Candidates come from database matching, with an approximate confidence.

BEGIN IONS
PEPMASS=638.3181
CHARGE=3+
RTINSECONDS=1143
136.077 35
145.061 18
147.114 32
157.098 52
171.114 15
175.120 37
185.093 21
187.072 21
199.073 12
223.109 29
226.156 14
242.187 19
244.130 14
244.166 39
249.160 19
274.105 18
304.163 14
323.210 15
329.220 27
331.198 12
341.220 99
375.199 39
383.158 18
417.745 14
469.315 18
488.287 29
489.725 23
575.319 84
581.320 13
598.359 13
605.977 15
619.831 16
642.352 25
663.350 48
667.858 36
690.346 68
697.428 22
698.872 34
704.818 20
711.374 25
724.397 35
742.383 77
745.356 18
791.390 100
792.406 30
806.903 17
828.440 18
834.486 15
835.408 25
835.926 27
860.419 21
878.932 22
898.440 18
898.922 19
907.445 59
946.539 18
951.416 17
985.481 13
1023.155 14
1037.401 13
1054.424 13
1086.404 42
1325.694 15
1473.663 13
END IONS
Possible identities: {"VGSGESASGEAFHVEKPPK": 0.99}
Modifications: none | Elemental formula: C83H129N23O29 | Monoisotopic mass: 1911.9327 Da | Error: -0.1 ppm | Taxon: Equus caballus | Observed mass: 1911.932 Da | Order taken from the database: G9-F12
Peak annotations: int(GS) 145.06; y1 147.11; b2 157.10; y3++ 171.11; int(GE) 187.07; y2-H2O 226.16; b3 244.13; y2 244.17; int(SGE) 274.11; y3-H2O 323.21; y3 341.22; y7++ 417.75; y4 469.32; y5 598.36; y11++ 619.83; y12++ 663.35; y6 697.43; y13++ 698.87; y14++ 742.38; y15++ 806.90; y7 834.49; y17++ 878.93; y18-H2O++ 898.44; y18-NH3++ 898.92; y18++ 907.45; y12 1325.69

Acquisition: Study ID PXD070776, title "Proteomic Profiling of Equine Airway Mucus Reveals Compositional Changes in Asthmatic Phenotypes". Organism: Equus caballus. Alcian Blue precipitation of mucus from cell-free BALF, resolubilisation, dialysis, FASP with Lys-C/trypsin digestion, C18 StageTip desalting; nano-LC (PepMap C18, 50 cm) on Q Exactive HF, data-dependent top-15, label-free quantification. Experimental condition: material: airway mucus from bronchoalveolar lavage fluid; extract: Alcian Blue precipitated mucus pellet, FASP tryptic digest. Digestion: trypsin. Tandem mass spectra were obtained on Q Exactive HF by means of HCD fragmentation.